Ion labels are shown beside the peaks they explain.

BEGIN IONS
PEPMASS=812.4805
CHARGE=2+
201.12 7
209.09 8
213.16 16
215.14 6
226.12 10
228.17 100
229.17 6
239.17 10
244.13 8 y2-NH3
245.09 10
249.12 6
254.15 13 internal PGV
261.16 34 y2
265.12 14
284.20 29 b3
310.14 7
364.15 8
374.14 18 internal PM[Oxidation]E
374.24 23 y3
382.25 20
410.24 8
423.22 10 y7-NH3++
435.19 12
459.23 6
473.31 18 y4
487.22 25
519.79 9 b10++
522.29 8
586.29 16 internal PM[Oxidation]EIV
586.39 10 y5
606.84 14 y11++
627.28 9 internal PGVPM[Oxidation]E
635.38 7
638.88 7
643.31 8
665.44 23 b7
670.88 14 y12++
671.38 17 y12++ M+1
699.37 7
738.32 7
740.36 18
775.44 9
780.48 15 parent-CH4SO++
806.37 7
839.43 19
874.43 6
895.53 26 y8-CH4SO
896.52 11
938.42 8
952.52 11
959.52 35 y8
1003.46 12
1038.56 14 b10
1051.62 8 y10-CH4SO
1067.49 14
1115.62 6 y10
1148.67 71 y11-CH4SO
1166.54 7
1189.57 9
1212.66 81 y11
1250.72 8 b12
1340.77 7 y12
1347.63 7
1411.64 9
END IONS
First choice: AIVKPGVPM[Oxidation]EIVLNK
Reliability: probable
Also possible: AIVKPGVP[Oxidation]MEIVLNK (unlikely)
Too few site-determining ions to place the modification firmly.
Calculated monoisotopic mass: 1622.9430 Da
Precursor mass error: +2.2 ppm
Matched intensity: 53%
Backbone bonds with an ion: 8 of 14
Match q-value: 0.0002
Taxon: Rattus norvegicus
Precursor neutral mass: 1622.946 Da
Peptide ends: one end was not made by the enzyme
Residues whose order the peaks leave open: A1-V3, G6-V7, P8-E10, N14-K15

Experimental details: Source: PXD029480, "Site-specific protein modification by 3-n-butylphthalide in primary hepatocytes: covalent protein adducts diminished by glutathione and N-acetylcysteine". The sample was obtained from Rattus norvegicus. Digestion was done with trypsin. Instrument used: Q Exactive HF-X.